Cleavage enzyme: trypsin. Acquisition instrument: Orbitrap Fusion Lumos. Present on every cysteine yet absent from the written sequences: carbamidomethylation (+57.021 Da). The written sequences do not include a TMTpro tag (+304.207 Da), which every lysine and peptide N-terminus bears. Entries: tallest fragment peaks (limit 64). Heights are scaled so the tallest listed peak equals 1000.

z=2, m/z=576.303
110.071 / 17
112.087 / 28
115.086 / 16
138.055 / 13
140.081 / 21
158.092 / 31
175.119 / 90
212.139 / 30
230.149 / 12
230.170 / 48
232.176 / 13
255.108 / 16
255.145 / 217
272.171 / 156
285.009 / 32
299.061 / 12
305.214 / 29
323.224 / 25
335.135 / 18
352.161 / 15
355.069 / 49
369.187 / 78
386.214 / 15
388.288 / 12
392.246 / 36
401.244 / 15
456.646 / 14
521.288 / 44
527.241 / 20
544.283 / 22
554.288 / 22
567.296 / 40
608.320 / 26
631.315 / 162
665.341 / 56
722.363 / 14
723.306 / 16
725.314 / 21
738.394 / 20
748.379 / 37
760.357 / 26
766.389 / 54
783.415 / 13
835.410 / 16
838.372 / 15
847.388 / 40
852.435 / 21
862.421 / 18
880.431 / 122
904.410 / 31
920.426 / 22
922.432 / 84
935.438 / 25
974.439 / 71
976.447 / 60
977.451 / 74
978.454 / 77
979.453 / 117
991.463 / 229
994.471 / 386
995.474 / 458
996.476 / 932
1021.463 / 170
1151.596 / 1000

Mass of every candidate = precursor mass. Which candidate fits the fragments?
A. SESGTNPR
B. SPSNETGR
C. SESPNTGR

SESGTNPR, labeled A.

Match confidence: very strong, 99%
Assignments: 1151.596 parent, 255.145 y2-NH3, 631.315 y6, 272.171 y2, 880.431 b6, 175.119 y1, 369.187 y3-NH3, 665.341 b4, 766.389 b5, 521.288 b2, 567.296 parent-H2O 2+, 748.379 b5-H2O, 392.246 b1, 158.092 y1-NH3, 305.214 intact tag, 112.087 imm(R-NH3), 760.357 y7, 608.320 b3, 544.283 y5, 852.435 a6, 738.394 a5, 862.421 b6-H2O, 386.214 y3